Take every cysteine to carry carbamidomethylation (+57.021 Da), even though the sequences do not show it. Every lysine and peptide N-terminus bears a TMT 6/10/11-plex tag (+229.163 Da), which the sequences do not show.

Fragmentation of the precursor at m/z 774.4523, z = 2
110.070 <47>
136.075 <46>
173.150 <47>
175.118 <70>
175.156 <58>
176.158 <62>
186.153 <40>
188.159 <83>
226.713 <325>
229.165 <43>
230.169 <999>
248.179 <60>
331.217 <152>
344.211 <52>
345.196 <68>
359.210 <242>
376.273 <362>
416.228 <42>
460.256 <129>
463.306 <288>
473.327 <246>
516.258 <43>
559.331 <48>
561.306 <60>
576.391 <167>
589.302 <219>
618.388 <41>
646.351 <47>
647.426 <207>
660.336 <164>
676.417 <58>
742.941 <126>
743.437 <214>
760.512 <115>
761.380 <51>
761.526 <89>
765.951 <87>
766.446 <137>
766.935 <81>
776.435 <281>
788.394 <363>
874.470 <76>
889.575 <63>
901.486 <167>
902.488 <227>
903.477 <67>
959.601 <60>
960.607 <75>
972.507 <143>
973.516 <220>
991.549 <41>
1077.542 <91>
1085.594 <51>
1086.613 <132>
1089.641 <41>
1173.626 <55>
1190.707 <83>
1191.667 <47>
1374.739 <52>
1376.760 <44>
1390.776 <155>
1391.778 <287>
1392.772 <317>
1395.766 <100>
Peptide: ETEAQLALSK
Probability: 0.99
PTMs: only the fixed ones
Monoisotopic mass: 1546.8972 Da
Mass error: -4.6 ppm
Explained intensity: 49%
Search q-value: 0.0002
Neutral mass: 1546.890 Da
Residues whose order the peaks leave open: none
Peak annotations:
| m/z | ion |
|---|---|
| 230.169 | tag ion |
| 331.217 | a(1) |
| 359.210 | b(1) |
| 376.273 | y(1) |
| 460.256 | b(2) |
| 463.306 | y(2) |
| 561.306 | a(3) |
| 576.391 | y(3) |
| 589.302 | b(3) |
| 647.426 | y(4) |
| 660.336 | b(4) |
| 760.512 | y(5) |
| 761.526 | y(5) iso1 |
| 765.951 | precursor-NH3²⁺ |
| 766.446 | precursor-NH3²⁺ iso1 |
| 766.935 | precursor-NH3²⁺ iso2 |
| 788.394 | b(5) |
| 901.486 | b(6) |
| 959.601 | y(7) |
| 972.507 | b(7) |
| 1085.594 | b(8) |

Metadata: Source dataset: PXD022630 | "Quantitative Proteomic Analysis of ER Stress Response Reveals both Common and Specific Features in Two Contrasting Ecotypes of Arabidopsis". The sample is from Arabidopsis thaliana. The sample: material: whole seedlings. Digestion protease: trypsin. MS2 spectra: HCD, acquired on Q Exactive.